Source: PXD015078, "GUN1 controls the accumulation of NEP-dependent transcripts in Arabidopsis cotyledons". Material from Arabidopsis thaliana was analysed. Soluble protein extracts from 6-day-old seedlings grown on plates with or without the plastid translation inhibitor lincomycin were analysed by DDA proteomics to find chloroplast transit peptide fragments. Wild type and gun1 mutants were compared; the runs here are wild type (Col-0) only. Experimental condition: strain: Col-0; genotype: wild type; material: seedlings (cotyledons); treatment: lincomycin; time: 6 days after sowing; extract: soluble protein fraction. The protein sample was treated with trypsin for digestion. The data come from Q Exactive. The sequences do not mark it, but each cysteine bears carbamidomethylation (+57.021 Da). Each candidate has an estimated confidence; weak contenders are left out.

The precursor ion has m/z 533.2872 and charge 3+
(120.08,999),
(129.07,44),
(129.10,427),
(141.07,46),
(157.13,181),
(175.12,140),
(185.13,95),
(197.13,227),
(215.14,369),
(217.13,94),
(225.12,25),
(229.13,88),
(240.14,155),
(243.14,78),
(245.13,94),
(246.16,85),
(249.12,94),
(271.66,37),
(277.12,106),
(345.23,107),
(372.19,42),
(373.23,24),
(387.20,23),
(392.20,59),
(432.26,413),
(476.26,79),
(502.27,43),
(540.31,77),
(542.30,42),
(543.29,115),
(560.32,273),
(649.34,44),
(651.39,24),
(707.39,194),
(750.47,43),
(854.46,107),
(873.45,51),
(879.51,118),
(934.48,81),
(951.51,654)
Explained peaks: y1 at 175.12 | y2 at 246.16 | y3 at 345.23 | y4 at 432.26 | y5 at 560.32 | y6 at 707.39 | y7 at 854.46 | y8 at 951.51 | y8(2+) at 476.26 | y9(2+) at 540.31 | b2 at 243.14 | y2-NH3 at 229.13 | y5-H2O at 542.30 | y5-NH3 at 543.29 | y5-H2O(2+) at 271.66 | y8-NH3 at 934.48 | b2-H2O at 225.12 | b3-H2O at 372.19 | a2 at 215.14 | internal PF-CO at 217.13 | internal PF at 245.13 | internal FE-CO at 249.12 | internal FE at 277.12 | internal KPF at 373.23 | internal PFF at 392.20 | internal FEKP at 502.27 | immonium F at 120.08
Best hit: ELFEKPFFQSVAR, 99%
Monoisotopic mass: 1596.8300 Da | Precursor mass error: +6.1 ppm | Intensity explained: 75% | Cleavages seen: 10 of 12 | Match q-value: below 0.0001 | Measured neutral mass: 1596.840 Da | Residues whose order the peaks leave open: E1-L2, F3-E4